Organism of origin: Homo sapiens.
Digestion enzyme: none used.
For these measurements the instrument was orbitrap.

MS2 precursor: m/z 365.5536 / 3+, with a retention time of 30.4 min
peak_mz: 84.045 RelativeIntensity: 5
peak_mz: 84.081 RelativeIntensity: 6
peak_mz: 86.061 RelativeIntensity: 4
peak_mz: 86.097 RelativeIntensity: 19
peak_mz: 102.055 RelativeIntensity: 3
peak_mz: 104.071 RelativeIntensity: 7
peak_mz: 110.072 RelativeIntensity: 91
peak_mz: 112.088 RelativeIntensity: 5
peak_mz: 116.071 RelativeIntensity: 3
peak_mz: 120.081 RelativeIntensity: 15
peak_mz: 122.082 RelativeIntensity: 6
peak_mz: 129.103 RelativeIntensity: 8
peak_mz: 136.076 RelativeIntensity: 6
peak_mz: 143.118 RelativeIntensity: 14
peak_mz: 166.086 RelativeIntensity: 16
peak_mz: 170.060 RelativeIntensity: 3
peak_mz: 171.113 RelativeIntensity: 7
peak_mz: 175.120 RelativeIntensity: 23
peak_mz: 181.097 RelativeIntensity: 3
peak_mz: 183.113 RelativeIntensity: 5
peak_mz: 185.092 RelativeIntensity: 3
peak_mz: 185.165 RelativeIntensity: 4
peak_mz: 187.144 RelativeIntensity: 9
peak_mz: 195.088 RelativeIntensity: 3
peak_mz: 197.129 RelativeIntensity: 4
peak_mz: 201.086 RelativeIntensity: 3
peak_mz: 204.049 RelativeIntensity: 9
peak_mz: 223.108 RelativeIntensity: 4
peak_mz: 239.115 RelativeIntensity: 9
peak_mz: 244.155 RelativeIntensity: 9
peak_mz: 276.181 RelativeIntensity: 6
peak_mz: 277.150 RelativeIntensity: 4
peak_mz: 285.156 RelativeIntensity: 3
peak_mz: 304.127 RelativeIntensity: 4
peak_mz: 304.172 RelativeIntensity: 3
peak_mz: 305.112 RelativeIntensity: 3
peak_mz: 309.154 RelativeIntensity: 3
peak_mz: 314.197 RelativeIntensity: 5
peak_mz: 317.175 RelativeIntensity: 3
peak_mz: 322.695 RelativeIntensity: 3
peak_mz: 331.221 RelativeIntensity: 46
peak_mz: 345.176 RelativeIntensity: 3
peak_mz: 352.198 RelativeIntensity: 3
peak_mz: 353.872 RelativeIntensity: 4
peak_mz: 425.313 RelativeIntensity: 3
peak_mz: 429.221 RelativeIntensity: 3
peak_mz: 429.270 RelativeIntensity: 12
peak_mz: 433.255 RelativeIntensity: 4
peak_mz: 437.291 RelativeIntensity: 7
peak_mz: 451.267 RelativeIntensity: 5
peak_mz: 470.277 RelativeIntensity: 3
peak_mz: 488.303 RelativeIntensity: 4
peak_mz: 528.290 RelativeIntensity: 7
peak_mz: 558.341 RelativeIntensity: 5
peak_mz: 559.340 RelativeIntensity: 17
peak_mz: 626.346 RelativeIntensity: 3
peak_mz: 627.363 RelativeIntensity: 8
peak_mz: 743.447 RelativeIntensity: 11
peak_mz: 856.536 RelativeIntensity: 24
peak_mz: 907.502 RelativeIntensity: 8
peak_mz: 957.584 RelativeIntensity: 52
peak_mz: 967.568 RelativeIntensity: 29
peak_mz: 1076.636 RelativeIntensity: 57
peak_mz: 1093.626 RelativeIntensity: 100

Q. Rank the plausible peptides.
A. HTLVVVDRR - confident, 99%

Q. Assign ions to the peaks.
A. {"86.097": "Imm-L/I", "110.072": "Imm-H", "112.088": "Imm-R-NH3", "175.120": "y1", "239.115": "b2", "314.197": "y2-NH3", "322.695": "y5^2+", "331.221": "y2", "352.198": "b3", "429.221": "y3-NH3", "433.255": "b4-H2O", "451.267": "b4", "528.290": "y4-NH3", "627.363": "y5-NH3", "743.447": "y6", "856.536": "y7", "957.584": "y8"}

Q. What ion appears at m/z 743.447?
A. The m/z 743.447 peak is y6, meaning the last 6 residues (VVVDRR), charge 1+.